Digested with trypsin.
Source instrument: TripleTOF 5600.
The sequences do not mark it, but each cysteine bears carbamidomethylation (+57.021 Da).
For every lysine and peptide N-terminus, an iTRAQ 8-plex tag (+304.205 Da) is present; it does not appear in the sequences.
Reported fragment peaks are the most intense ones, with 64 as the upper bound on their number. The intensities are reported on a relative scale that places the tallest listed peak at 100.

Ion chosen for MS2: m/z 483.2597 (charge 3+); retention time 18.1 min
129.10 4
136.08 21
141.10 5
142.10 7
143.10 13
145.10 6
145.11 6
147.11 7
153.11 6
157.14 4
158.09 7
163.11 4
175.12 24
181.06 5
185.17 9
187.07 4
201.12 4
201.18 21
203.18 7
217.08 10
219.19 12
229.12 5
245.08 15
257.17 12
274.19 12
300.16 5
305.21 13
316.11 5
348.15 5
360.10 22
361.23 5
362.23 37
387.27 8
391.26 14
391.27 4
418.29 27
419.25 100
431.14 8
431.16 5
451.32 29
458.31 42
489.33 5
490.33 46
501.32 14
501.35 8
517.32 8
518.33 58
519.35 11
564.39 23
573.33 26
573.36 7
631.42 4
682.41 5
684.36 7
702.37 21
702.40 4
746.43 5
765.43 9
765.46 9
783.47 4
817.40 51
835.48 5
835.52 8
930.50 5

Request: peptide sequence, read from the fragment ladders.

The precursor at m/z 483.2597 with charge 3+ has a neutral mass of 1446.757 Da.

y fragments, read from the C-terminus, starting with one water and one proton (19.018):
y1 175.12: +156.10 = R
y2 274.19: +99.07 = V
y3 387.27: +113.08 = L/I
y4 458.31: +71.04 = A
y5 573.33: +115.02 = D
y6 702.37: +129.04 = E
y7 817.40: +115.03 = D
y8 930.50: +113.10 = L/I
MH+ minus the last y ion: 517.26 = a stretch of undetermined residues

b series (read from the N-terminus; start 1.007, a proton):
b1 362.23: +361.22 = G with the terminal +304.21
b2 419.25: +57.02 = G
b3 518.33: +99.08 = V
b5 746.43: +228.10 = maybe D + L/I, or E + V, or M + P, or N + N; order not shown

The peptide in the match is GGVIDEDALVR, at 1446.799 Da by calculation. Note that the steps do not separate L from I.

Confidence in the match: near certain
Explained peaks: 158.09: y1-NH3, 175.12: y1, 201.12: int. ID-CO, 217.08: int. DE-CO, 229.12: int. ID, 245.08: int. DE, 257.17: y2-NH3, 274.19: y2, 300.16: int. DAL, 305.21: intact tag, 316.11: int. EDA, 360.10: int. DED, 362.23: b1, 387.27: y3, 391.26: a2, 419.25: b2, 431.14: int. DEDA, 458.31: y4, 490.33: a3, 518.33: b3, 573.33: y5, 684.36: y6-H2O, 702.37: y6, 746.43: b5, 817.40: y7, 930.50: y8